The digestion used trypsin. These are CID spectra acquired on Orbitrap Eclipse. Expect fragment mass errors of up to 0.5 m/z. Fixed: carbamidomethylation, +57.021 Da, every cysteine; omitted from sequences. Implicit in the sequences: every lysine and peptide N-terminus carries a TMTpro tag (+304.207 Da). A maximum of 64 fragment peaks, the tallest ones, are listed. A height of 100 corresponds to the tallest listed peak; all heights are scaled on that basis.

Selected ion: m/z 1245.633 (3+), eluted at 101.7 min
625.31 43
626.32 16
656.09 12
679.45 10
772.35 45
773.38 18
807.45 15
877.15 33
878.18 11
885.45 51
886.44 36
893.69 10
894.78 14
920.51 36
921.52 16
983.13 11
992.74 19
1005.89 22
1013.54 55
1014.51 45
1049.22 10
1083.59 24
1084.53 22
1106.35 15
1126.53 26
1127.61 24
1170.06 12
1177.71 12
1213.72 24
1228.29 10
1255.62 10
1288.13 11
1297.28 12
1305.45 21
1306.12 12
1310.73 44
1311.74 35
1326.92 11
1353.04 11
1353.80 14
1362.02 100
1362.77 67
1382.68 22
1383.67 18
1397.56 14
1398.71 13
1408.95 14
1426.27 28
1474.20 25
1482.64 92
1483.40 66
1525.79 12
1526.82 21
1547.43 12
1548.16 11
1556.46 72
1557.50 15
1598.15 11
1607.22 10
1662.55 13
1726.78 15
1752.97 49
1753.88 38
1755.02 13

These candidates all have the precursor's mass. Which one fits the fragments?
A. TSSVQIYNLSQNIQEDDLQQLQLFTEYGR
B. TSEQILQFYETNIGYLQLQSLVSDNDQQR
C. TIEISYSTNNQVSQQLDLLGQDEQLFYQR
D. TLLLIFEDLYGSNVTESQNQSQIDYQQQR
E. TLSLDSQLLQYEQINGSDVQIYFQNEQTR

Result: A, TSSVQIYNLSQNIQEDDLQQLQLFTEYGR. Match counts for b and y ions: 16 for A, 1 for B, 2 for C, 3 for D and 4 for E.

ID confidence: 99%
Annotated peaks: 625.31 (y5), 626.32 (y5 isotope), 679.45 (b4), 772.35 (y6), 773.38 (y6 isotope), 807.45 (b5), 877.15 (b13(2+)), 885.45 (y7), 886.44 (y7 isotope), 920.51 (b6), 921.52 (b6 isotope), 983.13 (y16-H2O(2+)), 1013.54 (y8), 1014.51 (y8 isotope), 1083.59 (b7), 1126.53 (y9), 1127.61 (y9 isotope), 1170.06 (y19(2+)), 1305.45 (b20(2+)), 1310.73 (b9), 1311.74 (b9 isotope), 1326.92 (y22(2+)), 1362.02 (b21(2+)), 1382.68 (y11), 1383.67 (y11 isotope), 1482.64 (b23(2+)), 1525.79 (b11), 1752.97 (b13), 1753.88 (b13 isotope)